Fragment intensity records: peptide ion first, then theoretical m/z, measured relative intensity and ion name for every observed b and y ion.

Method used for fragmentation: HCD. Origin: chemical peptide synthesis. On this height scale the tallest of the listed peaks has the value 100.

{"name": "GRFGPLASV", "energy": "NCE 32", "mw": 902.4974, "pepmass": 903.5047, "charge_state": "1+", "peaks": [[214.130,100,"b2"],[361.198,41,"b3"],[418.220,38,"b4"],[543.314,56,"y6"],[628.357,23,"b6"],[690.382,41,"y7"],[699.394,45,"b7"],[786.426,60,"b8"]]}

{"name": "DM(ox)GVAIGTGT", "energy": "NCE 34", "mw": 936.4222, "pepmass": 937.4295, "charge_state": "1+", "peaks": [[120.066,1,"y1"],[177.087,6,"y2"],[263.070,82,"b2"],[278.135,7,"y3"],[320.091,100,"b3"],[335.156,10,"y4"],[419.159,92,"b4"],[448.240,15,"y5"],[490.197,100,"b5"],[519.277,9,"y6"],[603.281,13,"b6"],[660.302,3,"b7"],[761.350,2,"b8"]]}

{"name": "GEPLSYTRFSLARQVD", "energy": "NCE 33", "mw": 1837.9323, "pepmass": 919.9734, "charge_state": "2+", "peaks": [[187.071,4,"b2"],[284.124,11,"b3"],[397.208,5,"b4"],[588.310,5,"y5"],[701.394,4,"y6"],[739.891,27,"b13 2+"],[788.426,7,"y7"],[803.920,22,"b14 2+"],[826.941,100,"y14 2+"],[853.455,35,"b15 2+"],[904.452,4,"b8"],[935.495,9,"y8"]]}

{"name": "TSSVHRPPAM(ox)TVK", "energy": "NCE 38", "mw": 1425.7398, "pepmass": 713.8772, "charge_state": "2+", "peaks": [[147.113,69,"y1"],[189.087,28,"b2"],[246.181,46,"y2"],[276.119,22,"b3"],[347.229,26,"y3"],[467.249,18,"b9 2+"],[512.246,22,"b5"],[526.787,15,"y9 2+"],[540.766,71,"b10 2+"],[591.290,34,"b11 2+"],[668.347,100,"b6"],[759.407,51,"y7"],[915.508,29,"y8"],[933.490,13,"b9"],[1052.567,28,"y9"]]}

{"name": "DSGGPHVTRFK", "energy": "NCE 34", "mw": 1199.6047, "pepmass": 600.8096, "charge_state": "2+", "peaks": [[147.113,100,"y1"],[442.759,31,"y7 2+"],[454.223,19,"b9 2+"],[471.269,15,"y8 2+"],[499.780,38,"y9 2+"],[543.296,57,"y10 2+"],[551.221,17,"b6"],[551.330,28,"y4"],[650.398,22,"y5"],[787.457,16,"y6"]]}

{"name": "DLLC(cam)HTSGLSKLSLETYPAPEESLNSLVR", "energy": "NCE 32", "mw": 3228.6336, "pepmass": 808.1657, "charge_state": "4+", "peaks": [[175.119,23,"y1"],[229.118,11,"b2"],[274.187,10,"y2"],[342.202,6,"b3"],[474.303,13,"y4"],[552.287,4,"b15 3+"],[572.304,100,"y10 2+"],[588.346,31,"y5"],[607.822,3,"y11 2+"],[639.292,6,"b5"],[640.324,3,"b17 3+"],[656.349,8,"y12 2+"],[663.348,4,"b12 2+"],[696.354,4,"b19 3+"],[701.430,11,"y6"],[706.864,6,"b13 2+"],[740.340,6,"b6"],[763.406,5,"b14 2+"],[788.462,28,"y7"],[827.927,8,"b15 2+"],[864.457,5,"y24 3+"],[878.451,20,"b16 2+"],[909.468,4,"y16 2+"],[917.505,39,"y8"],[959.983,12,"b17 2+"],[997.477,16,"b9"],[1044.027,9,"b19 2+"],[1046.548,18,"y9"],[1143.600,58,"y10"],[1214.638,7,"y11"],[1311.690,9,"y12"]]}

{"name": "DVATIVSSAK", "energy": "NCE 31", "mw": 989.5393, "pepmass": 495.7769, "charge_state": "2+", "peaks": [[147.113,12,"y1"],[215.103,58,"b2"],[218.150,3,"y2"],[286.140,13,"b3"],[302.687,2,"y6 2+"],[305.182,6,"y3"],[387.187,6,"b4"],[392.214,15,"y4"],[491.282,28,"y5"],[604.366,25,"y6"],[705.414,43,"y7"],[776.451,100,"y8"]]}

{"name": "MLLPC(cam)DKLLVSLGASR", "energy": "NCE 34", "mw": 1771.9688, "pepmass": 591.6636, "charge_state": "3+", "peaks": [[175.119,9,"y1"],[245.132,76,"b2"],[252.150,1,"y5 2+"],[262.151,4,"y2"],[333.188,5,"y3"],[358.216,13,"b3"],[390.210,46,"y4"],[429.714,1,"b7 2+"],[486.256,3,"b8 2+"],[503.294,19,"y5"],[522.332,2,"y10 2+"],[542.798,1,"b9 2+"],[579.846,1,"y11 2+"],[590.326,73,"y6"],[615.299,4,"b5"],[659.861,13,"y12 2+"],[689.394,45,"y7"],[708.387,100,"y13 2+"],[756.420,3,"b14 2+"],[764.929,28,"y14 2+"],[802.478,36,"y8"],[821.471,2,"y15 2+"],[858.421,3,"b7"],[915.562,23,"y9"],[971.505,10,"b8"],[1043.657,9,"y10"],[1084.589,6,"b9"],[1158.684,12,"y11"],[1318.715,5,"y12"],[1415.767,2,"y13"]]}

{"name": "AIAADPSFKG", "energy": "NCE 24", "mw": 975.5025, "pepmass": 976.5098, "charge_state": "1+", "peaks": [[185.128,1,"b2"],[204.134,2,"y2"],[256.166,1,"b3"],[327.203,1,"b4"],[351.203,2,"y3"],[438.235,1,"y4"],[442.230,5,"b5"],[535.287,100,"y5"],[539.282,1,"b6"],[626.314,4,"b7"],[650.314,7,"y6"],[721.352,5,"y7"],[773.383,14,"b8"],[792.389,8,"y8"],[901.478,9,"b9"],[905.473,1,"y9"]]}

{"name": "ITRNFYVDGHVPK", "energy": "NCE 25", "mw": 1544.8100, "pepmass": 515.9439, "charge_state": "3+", "peaks": [[147.113,8,"y1"],[215.139,2,"b2"],[240.650,2,"y4 2+"],[244.166,31,"y2"],[269.161,13,"y5 2+"],[316.679,6,"b5 2+"],[326.674,10,"y6 2+"],[343.234,7,"y3"],[376.208,17,"y7 2+"],[398.211,19,"b6 2+"],[447.745,5,"b7 2+"],[457.740,2,"y8 2+"],[480.293,1,"y4"],[485.283,2,"b4"],[505.259,6,"b8 2+"],[537.314,17,"y5"],[588.296,18,"y10 2+"],[602.299,34,"b10 2+"],[632.352,31,"b5"],[651.833,31,"b11 2+"],[652.341,100,"y6"],[666.346,2,"y11 2+"],[700.359,2,"b12 2+"],[716.870,31,"y12 2+"],[751.410,52,"y7"],[795.415,45,"b6"],[914.473,6,"y8"],[1009.510,5,"b8"]]}